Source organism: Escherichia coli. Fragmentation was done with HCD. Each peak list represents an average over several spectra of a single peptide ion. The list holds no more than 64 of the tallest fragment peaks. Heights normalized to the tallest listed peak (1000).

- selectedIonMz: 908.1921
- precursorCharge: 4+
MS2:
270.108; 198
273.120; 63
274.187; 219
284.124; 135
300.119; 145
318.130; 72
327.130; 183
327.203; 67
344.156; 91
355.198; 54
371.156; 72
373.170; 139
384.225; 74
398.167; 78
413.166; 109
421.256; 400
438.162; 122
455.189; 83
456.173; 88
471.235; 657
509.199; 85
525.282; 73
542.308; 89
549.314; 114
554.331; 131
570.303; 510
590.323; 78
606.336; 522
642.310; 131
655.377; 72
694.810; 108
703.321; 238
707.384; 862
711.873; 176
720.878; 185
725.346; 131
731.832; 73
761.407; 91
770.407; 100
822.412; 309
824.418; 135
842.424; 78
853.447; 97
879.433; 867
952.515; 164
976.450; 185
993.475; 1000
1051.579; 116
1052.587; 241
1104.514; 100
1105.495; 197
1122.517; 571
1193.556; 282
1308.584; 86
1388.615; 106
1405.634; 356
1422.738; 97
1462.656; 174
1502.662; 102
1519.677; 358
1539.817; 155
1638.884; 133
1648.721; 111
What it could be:
- GWQVVKPGTVATDTVVNTGAEGGPDAENGDTGQFVR | 99%
Matched intensity: 85%
Bond coverage: 21 of 35
Order not fixed by the main ion series: G1-V4, K6-V10, A11-T14, N17-A20, V35-R36
Fragment ions: y9 at 993.475 | y8 at 879.433 | y6 at 707.384 | b4 at 471.235 | y10 at 1122.517 | y5 at 606.336 | b5 at 570.303 | y3 at 421.256 | y15 at 1519.677 | y13 at 1405.634 | y7 at 822.412 | y11 at 1193.556 | b10 at 1052.587 | y13++ at 703.321 | y2 at 274.187 | internal GPD at 270.108 | y10-NH3 at 1105.495 | y9-NH3 at 976.450 | b14++ at 720.878 | internal GGPD at 327.130 | b14-H2O++ at 711.873 | y14 at 1462.656 | b15 at 1539.817 | internal TDT-H2O at 300.119 | internal PDA at 284.124 | b16 at 1638.884 | y4 at 549.314 | y16 at 1648.721 | internal PDAE at 413.166 | y13-NH3++ at 694.810 | y13-NH3 at 1388.615 | y15-NH3 at 1502.662 | y10-H2O at 1104.514 | b15++ at 770.407 | b14-H2O at 1422.738 | internal NTGA at 344.156 | b15-H2O++ at 761.407 | a5 at 542.308 | y12 at 1308.584 | internal KPGT at 384.225 | y14++ at 731.832 | internal TDT at 318.130 | internal QVV at 327.203 | internal NTG at 273.120 | internal PGTV at 355.198